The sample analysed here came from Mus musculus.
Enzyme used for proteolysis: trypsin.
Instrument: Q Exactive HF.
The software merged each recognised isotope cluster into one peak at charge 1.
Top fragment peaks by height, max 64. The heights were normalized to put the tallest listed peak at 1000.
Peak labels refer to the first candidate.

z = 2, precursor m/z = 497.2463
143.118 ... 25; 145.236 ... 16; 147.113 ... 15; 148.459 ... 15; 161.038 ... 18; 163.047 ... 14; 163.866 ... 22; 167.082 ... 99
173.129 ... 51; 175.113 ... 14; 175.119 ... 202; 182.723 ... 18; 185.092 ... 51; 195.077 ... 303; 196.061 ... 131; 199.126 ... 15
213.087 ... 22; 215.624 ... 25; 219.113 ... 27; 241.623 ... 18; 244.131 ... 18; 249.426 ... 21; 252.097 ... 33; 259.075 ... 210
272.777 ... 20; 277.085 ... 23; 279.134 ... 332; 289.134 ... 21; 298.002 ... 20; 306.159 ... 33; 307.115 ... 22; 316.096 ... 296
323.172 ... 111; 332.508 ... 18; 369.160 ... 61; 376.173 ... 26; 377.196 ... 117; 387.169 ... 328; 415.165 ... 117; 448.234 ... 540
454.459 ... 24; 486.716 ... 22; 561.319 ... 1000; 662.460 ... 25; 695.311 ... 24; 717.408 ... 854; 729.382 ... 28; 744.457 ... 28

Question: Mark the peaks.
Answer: 175.12 y1, 213.09 b2-CH4SO, 259.08 b2-H2O, 277.09 b2, 289.13 y2-NH3, 306.16 y2, 316.10 b3-H2O, 377.20 y3, 415.17 b4-H2O, 448.23 y4, 561.32 y5, 717.41 y7

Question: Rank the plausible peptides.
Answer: EM(ox)GVIAAMR, probability 99%

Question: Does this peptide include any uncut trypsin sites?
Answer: Missed cleavages: none.

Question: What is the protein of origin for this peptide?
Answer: Cold shock domain-containing protein E1 (Csde1, Q91W50), residues 349 to 357.